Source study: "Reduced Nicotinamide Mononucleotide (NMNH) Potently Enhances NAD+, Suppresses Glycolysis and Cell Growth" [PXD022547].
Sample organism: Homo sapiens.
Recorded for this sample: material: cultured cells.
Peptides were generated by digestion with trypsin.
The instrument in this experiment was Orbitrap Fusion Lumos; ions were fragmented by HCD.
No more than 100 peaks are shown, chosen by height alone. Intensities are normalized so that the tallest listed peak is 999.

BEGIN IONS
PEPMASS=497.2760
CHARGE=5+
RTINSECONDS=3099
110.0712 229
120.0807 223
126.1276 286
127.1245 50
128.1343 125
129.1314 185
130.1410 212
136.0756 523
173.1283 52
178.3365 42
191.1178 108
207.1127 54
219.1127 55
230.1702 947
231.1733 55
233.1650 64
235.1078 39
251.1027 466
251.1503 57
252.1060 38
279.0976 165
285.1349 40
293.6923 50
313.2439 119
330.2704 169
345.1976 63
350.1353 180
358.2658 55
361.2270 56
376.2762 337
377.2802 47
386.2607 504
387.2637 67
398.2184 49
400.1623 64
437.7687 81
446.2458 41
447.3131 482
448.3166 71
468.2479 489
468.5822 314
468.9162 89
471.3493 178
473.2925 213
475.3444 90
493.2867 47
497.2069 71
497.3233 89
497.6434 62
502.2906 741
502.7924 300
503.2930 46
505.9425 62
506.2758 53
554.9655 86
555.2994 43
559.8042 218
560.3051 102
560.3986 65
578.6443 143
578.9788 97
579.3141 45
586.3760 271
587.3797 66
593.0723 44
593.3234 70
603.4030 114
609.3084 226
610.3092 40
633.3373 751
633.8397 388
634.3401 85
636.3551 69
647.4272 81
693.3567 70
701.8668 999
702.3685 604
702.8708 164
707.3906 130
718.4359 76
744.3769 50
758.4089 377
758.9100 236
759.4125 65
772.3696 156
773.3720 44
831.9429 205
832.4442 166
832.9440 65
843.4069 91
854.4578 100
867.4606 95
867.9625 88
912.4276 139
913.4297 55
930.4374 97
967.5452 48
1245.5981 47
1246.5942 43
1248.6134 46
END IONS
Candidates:
  LK[TMT6plex]DYAFIHFDERDGAVK[TMT6plex] | high, 99%
PTMs: a TMT 6/10/11-plex tag on K2 and a TMT 6/10/11-plex tag on K17
Formula: C109[13C]8H178N26[15N]2O31
Calculated mass: 2481.3422 Da
Error: +0.6 ppm
Share of listed intensity explained: 80%
Bond coverage: 14 of 16
Precursor neutral mass: 2481.344 Da
Order not shown by the fragments: L1-K2, G14-A15
Peak assignments: imm(H) at 110.0712 | imm(F) at 120.0807 | reporter ion at 126.1276 | reporter ion at 127.1245 | reporter ion at 128.1343 | reporter ion at 129.1314 | reporter ion at 130.1410 | imm(Y) at 136.0756 | AF-CO internal at 191.1178 | YA-CO internal at 207.1127 | AF internal at 219.1127 | whole tag at 230.1702 | whole tag isotope at 231.1733 | YA internal at 235.1078 | DY-CO internal at 251.1027 | IH internal at 251.1503 | DY-CO internal isotope at 252.1060 | DY internal at 279.0976 | HF internal at 285.1349 | b3^2 at 293.6923 | DYA internal at 350.1353 | y1-H2O at 358.2658 | y1 at 376.2762 | y1 isotope at 377.2802 | FIH internal at 398.2184 | HFD internal at 400.1623 | y6^2 at 437.7687 | y10^3 at 468.2479 | y10^3 isotope at 468.5822 | y10^3 2nd isotope at 468.9162 | b2 at 471.3493 | K[TMT6plex]D internal at 473.2925 | y2 at 475.3444 | y7-H2O^2 at 493.2867 | DYAF internal at 497.2069 | y7^2 at 502.2906 | y7^2 isotope at 502.7924 | y7^2 2nd isotope at 503.2930 | y11^3 at 505.9425 | y11^3 isotope at 506.2758 | y12^3 at 554.9655 | y12^3 isotope at 555.2994 | y8^2 at 559.8042 | y8^2 isotope at 560.3051 | y13^3 at 578.6443 | y13^3 isotope at 578.9788 | y13^3 2nd isotope at 579.3141 | b3 at 586.3760 | b3 isotope at 587.3797 | y4 at 603.4030 | y9^2 at 633.3373 | y9^2 isotope at 633.8397 | y9^2 2nd isotope at 634.3401 | K[TMT6plex]DY internal at 636.3551 | y10-NH3^2 at 693.3567 | y10^2 at 701.8668 | y10^2 isotope at 702.3685 | y10^2 2nd isotope at 702.8708 | K[TMT6plex]DYA internal at 707.3906 | y5 at 718.4359 | y11^2 at 758.4089 | y11^2 isotope at 758.9100 | y11^2 2nd isotope at 759.4125 | y12^2 at 831.9429 | y12^2 isotope at 832.4442 | y12^2 2nd isotope at 832.9440 | y13^2 at 867.4606 | y13^2 isotope at 867.9625 | b6 at 967.5452